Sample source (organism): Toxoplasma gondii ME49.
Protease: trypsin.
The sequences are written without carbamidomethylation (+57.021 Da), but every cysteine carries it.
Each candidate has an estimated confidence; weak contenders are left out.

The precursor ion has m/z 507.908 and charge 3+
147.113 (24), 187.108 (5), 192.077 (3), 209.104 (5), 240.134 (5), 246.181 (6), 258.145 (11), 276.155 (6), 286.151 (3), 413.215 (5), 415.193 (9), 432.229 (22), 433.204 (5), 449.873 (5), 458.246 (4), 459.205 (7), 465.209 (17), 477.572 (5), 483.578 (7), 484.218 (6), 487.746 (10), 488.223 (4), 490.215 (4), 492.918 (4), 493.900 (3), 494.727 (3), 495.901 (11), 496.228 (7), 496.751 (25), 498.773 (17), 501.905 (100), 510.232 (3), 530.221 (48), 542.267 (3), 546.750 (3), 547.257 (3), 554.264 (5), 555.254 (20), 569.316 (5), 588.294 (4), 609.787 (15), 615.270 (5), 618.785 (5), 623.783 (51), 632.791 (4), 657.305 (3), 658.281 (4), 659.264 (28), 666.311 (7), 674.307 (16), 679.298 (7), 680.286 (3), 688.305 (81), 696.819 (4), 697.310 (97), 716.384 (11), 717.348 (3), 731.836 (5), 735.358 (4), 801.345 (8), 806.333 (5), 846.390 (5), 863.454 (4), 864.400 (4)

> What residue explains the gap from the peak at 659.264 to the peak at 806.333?
A gap of 147.069 fits phenylalanine (F), residue mass 147.068.

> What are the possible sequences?
REEN(deam)EFFRHEK
Assignment confidence: 99%

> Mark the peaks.
147.113 [y1], 276.155 [y2], 413.215 [y3], 569.316 [y4], 716.384 [y5], 863.454 [y6], 432.229 [y6(2+)], 496.751 [y7(2+)], 554.264 [y8(2+)], 618.785 [y9(2+)], 286.151 [b2], 415.193 [b3], 530.221 [b4], 659.264 [b5], 806.333 [b6], 555.254 [b8(2+)], 623.783 [b9(2+)], 688.305 [b10(2+)], 258.145 [y2-H2O], 487.746 [y7-H2O(2+)], 674.307 [y10-H2O(2+)], 615.270 [b9-NH3(2+)], 679.298 [b10-H2O(2+)], 501.905 [precursor-H2O(3+)]

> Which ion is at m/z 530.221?
m/z 530.221 is labelled b4, which refers to the first 4 residues (REEN), charge 1+.

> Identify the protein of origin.
Acetyl-CoA carboxylase ACC1 (ACC1, S8FE00), residues 1846 to 1856.